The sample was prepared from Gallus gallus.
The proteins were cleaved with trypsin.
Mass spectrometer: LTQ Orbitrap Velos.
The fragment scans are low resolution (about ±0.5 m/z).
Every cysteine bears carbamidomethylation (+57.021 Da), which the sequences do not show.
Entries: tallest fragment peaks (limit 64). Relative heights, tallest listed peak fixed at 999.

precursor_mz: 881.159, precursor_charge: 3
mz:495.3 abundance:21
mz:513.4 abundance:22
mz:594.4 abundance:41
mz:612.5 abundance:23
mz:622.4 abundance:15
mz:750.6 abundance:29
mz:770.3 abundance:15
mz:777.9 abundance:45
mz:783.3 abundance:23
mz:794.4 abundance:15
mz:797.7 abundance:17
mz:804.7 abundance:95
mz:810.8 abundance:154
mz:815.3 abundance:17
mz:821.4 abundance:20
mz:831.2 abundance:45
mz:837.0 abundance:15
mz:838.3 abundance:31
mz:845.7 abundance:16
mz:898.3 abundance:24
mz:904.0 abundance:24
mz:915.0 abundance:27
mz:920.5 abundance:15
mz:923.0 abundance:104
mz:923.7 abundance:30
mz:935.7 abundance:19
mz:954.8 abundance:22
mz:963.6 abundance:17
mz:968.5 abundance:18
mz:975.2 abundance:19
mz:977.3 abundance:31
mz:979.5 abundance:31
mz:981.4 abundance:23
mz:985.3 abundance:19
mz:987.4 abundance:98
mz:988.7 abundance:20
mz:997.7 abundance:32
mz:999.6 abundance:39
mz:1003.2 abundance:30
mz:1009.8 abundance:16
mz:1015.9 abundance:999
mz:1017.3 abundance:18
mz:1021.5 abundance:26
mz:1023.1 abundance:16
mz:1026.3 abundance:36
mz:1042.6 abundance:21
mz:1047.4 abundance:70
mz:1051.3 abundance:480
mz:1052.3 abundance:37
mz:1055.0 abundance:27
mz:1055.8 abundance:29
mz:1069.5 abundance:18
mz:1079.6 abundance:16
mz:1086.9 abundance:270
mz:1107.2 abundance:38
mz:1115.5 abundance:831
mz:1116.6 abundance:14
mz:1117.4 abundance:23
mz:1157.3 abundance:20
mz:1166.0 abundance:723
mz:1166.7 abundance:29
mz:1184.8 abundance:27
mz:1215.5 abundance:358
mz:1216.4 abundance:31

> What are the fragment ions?
y8	821.4
y10 +SI	1021.5
y11 +Y	1184.8
y15++	831.2
y17++ +IA	923.0
y18++ +Q	987.4
y19++ +G	1015.9
y20++ +A	1051.3
y21++ +A	1086.9
y22++ +G	1115.5
y23++ +T	1166.0
y24++ +V	1215.5
b7	612.5
y24-H2O+++	804.7
b7-H2O	594.4
b16++ or y24+++	810.8

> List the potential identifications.
- VLVTGAAGQIAYSLLYSIAKGDVFGK - 0.99

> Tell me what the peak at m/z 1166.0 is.
The ion at m/z 1166.0 is y23++, corresponding to the last 23 residues (TGAAGQIAYSLLYSIAKGDVFGK), charge 2+.

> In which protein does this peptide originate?
Malate dehydrogenase, cytoplasmic (MDH1, Q5ZME2), residues 7 to 32.